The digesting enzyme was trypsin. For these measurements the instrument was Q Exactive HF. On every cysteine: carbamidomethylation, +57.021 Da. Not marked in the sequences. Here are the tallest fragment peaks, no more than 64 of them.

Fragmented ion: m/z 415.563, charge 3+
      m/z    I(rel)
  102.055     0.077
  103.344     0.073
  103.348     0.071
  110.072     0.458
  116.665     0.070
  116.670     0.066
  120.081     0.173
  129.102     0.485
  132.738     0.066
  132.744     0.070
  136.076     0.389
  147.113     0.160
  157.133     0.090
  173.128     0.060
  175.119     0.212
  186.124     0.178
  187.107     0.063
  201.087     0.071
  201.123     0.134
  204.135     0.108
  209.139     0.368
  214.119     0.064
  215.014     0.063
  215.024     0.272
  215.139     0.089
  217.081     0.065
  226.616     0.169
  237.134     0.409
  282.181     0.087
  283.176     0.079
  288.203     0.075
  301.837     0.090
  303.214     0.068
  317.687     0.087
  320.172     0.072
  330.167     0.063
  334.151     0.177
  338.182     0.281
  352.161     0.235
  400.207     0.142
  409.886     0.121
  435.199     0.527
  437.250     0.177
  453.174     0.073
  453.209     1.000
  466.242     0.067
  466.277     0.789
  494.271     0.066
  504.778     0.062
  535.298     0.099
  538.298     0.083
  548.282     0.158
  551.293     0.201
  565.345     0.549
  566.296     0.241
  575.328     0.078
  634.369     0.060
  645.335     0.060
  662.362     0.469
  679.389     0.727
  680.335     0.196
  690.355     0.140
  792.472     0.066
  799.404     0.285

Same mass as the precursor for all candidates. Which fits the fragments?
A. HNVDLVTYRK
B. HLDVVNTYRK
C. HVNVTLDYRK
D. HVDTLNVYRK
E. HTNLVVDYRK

Answer D: HVDTLNVYRK.

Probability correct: 0.99
Annotated peaks:
ion	m/z
b4	453.209
y3	466.277
y5	679.389
y4	565.345
b4-H2O	435.199
y1-H2O	129.102
y5-NH3	662.362
immonium H	110.072
b2	237.134
immonium Y	136.076
a2	209.139
b5	566.296
b3	352.161
b6	680.335
internal-NV-CO	186.124
b3-H2O	334.151
y1	147.113
b5-H2O	548.282
precursor-NH3³⁺	409.886
internal-TL	215.139
a5	538.298
y4²⁺	283.176
internal-YR	320.172
y2	303.214
y6	792.472
internal-DT	217.081
internal-NV	214.119
internal-DTL	330.167
y8²⁺	504.778